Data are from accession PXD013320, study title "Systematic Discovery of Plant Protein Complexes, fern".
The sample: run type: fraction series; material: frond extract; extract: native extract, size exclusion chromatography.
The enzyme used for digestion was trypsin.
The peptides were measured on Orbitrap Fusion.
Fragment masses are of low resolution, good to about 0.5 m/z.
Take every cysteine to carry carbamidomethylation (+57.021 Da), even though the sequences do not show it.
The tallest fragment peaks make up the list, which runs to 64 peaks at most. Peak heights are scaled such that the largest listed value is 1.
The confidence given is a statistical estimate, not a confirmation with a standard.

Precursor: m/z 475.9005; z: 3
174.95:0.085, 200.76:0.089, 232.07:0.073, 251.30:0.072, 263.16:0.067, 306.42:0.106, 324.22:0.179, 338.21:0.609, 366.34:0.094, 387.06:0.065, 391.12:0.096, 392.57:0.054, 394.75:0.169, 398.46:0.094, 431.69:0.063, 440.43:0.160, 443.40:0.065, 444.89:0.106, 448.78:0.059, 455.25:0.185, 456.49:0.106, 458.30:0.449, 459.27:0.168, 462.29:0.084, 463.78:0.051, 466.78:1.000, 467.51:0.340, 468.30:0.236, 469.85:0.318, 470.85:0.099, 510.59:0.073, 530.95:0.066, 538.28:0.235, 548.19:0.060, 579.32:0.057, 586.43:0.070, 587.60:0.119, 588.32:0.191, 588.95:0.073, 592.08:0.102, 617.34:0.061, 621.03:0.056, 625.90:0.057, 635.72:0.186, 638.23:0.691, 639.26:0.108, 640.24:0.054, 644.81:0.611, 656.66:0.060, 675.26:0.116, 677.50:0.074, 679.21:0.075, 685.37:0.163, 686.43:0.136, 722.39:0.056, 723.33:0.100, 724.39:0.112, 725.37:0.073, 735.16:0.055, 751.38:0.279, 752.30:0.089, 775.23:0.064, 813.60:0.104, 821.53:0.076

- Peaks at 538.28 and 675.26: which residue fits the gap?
  The peaks are 136.98 apart, matching histidine (H) with residue mass 137.06.

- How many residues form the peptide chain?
  Residues: 12.

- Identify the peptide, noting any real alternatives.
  {"HIDTAHLYGNER": "99%"}

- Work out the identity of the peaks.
  y1 174.95 | a3 or b6²⁺ 338.21 | b7²⁺ 394.75 | y7²⁺ 444.89 | parent-H2O³⁺ 469.85 | y9²⁺ 530.95 | b5 538.28 | y10²⁺ 588.32 | y5 638.23 | y5 13C 639.26 | y11²⁺ 644.81 | b6 675.26 | y6 751.38 | y6 13C 752.30

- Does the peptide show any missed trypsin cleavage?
  The peptide contains none.

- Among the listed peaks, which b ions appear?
  b5, b6 and b7.

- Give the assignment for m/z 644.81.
  You are looking at y11²⁺ at m/z 644.81, which corresponds to the last 11 residues (IDTAHLYGNER), charge 2+.

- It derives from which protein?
  NADP-dependent oxidoreductase domain-containing protein (KP509_02G064300, A0A8T2VA47), residues 158 to 169.